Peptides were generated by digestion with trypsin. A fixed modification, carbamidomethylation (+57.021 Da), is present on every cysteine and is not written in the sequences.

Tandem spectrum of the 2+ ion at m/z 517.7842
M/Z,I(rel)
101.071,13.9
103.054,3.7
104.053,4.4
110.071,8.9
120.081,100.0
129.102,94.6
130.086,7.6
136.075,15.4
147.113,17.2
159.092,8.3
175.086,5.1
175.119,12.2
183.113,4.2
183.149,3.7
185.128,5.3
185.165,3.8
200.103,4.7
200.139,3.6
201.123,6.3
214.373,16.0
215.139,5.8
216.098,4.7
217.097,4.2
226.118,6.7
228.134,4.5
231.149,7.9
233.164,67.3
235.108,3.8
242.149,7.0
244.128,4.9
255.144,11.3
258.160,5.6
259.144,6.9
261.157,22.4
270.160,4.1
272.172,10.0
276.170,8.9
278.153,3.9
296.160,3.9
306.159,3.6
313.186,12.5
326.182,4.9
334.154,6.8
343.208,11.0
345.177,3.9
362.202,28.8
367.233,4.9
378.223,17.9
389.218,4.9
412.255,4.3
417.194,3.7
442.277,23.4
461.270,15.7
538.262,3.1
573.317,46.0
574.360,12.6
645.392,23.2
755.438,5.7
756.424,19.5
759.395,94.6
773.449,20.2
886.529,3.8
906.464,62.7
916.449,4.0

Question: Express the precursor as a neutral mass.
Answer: Evaluating 2 × (m/z − 1.00728) gives 1033.554 Da.

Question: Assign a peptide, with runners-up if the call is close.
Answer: KFWMVAPR (0.99)

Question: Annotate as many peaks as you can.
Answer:
- 104.05: M immonium
- 120.08: F immonium
- 159.09: W immonium
- 175.12: y1
- 255.14: y2-NH3
- 258.16: b2-H2O
- 259.14: b2-NH3
- 272.17: y2
- 276.17: b2
- 306.16: FW-CO internal
- 326.18: y3-NH3
- 334.15: FW internal
- 343.21: y3
- 417.19: WMV internal
- 442.28: y4
- 573.32: y5
- 759.40: y6
- 906.46: y7